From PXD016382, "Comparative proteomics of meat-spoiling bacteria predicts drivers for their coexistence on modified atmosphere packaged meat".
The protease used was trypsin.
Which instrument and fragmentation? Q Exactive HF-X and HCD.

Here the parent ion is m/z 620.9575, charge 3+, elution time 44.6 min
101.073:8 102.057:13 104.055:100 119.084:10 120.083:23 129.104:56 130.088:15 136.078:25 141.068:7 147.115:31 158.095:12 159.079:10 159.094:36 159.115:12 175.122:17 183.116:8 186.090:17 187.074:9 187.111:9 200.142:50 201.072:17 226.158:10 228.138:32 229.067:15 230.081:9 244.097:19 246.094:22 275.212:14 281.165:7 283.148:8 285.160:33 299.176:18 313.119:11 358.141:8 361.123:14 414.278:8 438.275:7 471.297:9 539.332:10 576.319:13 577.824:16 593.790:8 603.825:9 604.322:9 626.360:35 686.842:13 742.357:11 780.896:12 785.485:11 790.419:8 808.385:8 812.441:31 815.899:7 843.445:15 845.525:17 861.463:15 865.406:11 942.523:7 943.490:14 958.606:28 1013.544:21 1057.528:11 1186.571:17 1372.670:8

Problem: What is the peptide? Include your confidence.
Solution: MNDQSVENMWSTYKK - high, 99%

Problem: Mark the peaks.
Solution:
147.115  y1
275.212  y2
438.275  y3
539.332  y4
626.360  y5
812.441  y6
943.490  y7
1057.528  y8
1186.571  y9
593.790  y9++
1372.670  y11
686.842  y11++
808.385  y13++
865.406  y14++
246.094  b2
361.123  b3
129.104  y1-H2O
130.088  y1-NH3
742.357  y12-NH3++
229.067  b2-NH3
358.141  int NDQ
101.073  Imm-Q
102.057  Imm-E
104.055  Imm-M
136.078  Imm-Y
159.094  Imm-W

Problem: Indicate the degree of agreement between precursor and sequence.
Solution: A theoretical m/z of 620.9467 puts the error at +17.4 ppm.

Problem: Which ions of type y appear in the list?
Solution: y1, y2, y3, y4, y5, y6, y7, y8, y9, y11, y13 and y14.

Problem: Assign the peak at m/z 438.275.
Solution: m/z 438.275 is labelled y3, which refers to the last 3 residues (YKK), charge 1+.